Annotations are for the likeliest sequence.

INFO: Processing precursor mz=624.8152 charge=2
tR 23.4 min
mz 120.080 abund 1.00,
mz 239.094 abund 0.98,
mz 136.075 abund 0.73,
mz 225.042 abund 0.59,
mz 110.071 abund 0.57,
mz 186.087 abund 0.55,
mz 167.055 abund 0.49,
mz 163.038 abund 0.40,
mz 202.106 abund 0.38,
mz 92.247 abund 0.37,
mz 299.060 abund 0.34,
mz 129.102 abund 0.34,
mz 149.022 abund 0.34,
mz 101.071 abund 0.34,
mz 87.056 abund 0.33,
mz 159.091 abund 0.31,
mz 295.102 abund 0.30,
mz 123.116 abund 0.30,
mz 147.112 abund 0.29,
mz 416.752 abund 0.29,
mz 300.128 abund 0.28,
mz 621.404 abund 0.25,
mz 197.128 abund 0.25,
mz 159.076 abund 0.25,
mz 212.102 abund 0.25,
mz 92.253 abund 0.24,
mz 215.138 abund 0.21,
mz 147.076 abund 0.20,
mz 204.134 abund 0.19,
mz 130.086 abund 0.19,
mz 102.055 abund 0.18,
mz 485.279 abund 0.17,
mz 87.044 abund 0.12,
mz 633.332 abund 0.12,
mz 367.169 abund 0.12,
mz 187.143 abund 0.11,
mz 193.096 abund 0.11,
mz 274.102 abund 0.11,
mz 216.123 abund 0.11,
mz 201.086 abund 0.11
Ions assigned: 87.056 (imm N), 120.080 (imm F), 129.102 (y1-H2O), 130.086 (y1-NH3), 147.112 (y1), 159.076 (b2), 204.134 (y2), 274.102 (b3), 485.279 (y5-NH3)
Possible sequences:
1) TGDSPFAANALGK [55%]
Precursor neutral mass: 1247.616 Da

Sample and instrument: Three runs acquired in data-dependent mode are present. Cleaved with trypsin. MS/MS fragmentation: HCD.